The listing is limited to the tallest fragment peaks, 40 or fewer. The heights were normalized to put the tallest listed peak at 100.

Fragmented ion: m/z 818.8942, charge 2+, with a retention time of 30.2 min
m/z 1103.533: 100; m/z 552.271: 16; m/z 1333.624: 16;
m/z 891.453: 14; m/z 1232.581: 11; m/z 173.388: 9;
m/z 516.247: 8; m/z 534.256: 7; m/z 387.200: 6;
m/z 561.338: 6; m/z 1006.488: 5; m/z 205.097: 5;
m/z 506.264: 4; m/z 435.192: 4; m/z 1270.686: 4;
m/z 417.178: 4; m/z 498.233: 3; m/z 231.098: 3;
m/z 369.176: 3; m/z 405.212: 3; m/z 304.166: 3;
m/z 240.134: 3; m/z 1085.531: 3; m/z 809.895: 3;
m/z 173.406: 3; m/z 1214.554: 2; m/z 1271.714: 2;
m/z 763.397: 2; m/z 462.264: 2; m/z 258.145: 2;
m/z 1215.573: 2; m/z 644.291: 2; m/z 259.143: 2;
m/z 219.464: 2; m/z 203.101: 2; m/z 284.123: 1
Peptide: FGVTEPDAGSDVSSLR [secure]
Calculated monoisotopic mass: 1635.7740 Da | Precursor mass error: -0.1 ppm | Bonds covered: 9 of 15 | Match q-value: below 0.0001 | Organism: Ferrimicrobium acidiphilum | Measured neutral mass: 1635.774 Da | Order not fixed by the main ion series: F1-G2, A8-G9, S10-D11, S13-R16
Peak assignments:
462.264 → y4
561.338 → y5 +V
763.397 → y7 +SD
891.453 → y9 +AG
1006.488 → y10 +D
1103.533 → y11 +P
552.271 → y11++
1232.581 → y12 +E
1333.624 → y13 +T
205.097 → b2 +FG
304.166 → b3 +V
405.212 → b4 +T
534.256 → b5 +E
1085.531 → y11-H2O
1214.554 → y12-H2O
387.200 → b4-H2O
516.247 → b5-H2O
506.264 → a5
809.895 → parent-H2O++
203.101 → int TE-CO
231.098 → int TE
240.134 → int GVT-H2O
258.145 → int GVT
284.123 → int PDA

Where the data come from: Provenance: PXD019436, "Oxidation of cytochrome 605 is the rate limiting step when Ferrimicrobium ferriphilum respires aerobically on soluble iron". The sample under study is from Ferrimicrobium acidiphilum DSM 19497. Sample details: run type: fraction series; strain: DSM 19497; material: cells; fraction: basic reverse phase fraction 06. The sample was digested using trypsin. Peptides were fragmented with HCD and the spectra were recorded on Orbitrap Fusion.